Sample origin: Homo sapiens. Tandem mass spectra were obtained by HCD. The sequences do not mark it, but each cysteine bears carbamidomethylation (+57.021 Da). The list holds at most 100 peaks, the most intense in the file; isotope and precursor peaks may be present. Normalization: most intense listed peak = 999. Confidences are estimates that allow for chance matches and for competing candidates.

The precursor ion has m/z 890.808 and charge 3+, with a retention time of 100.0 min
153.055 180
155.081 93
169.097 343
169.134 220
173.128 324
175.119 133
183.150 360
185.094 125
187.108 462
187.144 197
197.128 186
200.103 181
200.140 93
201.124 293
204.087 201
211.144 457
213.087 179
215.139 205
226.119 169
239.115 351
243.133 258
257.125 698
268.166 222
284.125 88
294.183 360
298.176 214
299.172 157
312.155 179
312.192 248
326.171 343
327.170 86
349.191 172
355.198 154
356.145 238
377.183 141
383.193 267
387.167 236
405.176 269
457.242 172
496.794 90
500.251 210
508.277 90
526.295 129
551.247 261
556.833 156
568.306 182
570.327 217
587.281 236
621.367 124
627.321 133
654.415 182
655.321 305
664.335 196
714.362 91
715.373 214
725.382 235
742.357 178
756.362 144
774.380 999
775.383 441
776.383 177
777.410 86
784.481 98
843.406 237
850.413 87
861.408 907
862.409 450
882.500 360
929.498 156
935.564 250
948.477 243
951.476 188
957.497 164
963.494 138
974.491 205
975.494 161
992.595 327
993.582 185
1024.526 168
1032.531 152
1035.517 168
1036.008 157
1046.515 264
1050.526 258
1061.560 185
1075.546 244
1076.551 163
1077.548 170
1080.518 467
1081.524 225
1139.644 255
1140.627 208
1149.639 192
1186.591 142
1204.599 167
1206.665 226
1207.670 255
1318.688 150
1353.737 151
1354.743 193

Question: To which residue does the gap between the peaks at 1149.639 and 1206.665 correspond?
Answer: Gap: 57.026 | Match: glycine (G) | Residue mass: 57.021

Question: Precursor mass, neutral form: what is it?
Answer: The expression (m/z − 1.00728) × 3 evaluates to 2669.402 Da.

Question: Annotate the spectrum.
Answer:
ion	m/z
y2 +HT	257.125
y4 +SI	457.242
y7 +PGY	774.380
y8 +S	861.408
y9 +I	974.491
y10 +T	1075.546
y11 +E	1204.599
b3 +DVP	312.155
b5 +LT	526.295
b8 +IKD	882.500
b11 +PAV	1149.639
b12 +G	1206.665
b13 +F	1353.737
b23(2+)	1207.670
y2-H2O	239.115
y7-H2O	756.362
y8-H2O	843.406
y11-H2O	1186.591
b5-H2O	508.277
b6-H2O	621.367
a2	187.108
PAV internal	268.166
DPA internal	284.125
PLT-H2O internal	294.183
ISP internal	298.176
PLT internal	312.192
ISPG internal	355.198
DPAV internal	383.193
SPGY internal	405.176
PGYSIH internal	655.321
y7 isotope	775.383
y7 2nd isotope	776.383
y8 isotope	862.409
y9 isotope	975.494
y10 isotope	1076.551
y10 2nd isotope	1077.548
b13 isotope	1354.743

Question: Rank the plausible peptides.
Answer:
  DVPLTIKDPAVGFLETISPGYSIHT: firm

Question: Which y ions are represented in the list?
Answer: y2, y4, y7, y8, y9, y10 and y11.

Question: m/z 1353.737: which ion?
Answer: The ion b13 accounts for m/z 1353.737: the first 13 residues (DVPLTIKDPAVGF), charge 1+.

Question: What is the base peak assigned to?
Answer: Identity of m/z 774.380: y7 - the last 7 residues (PGYSIHT), charge 1+.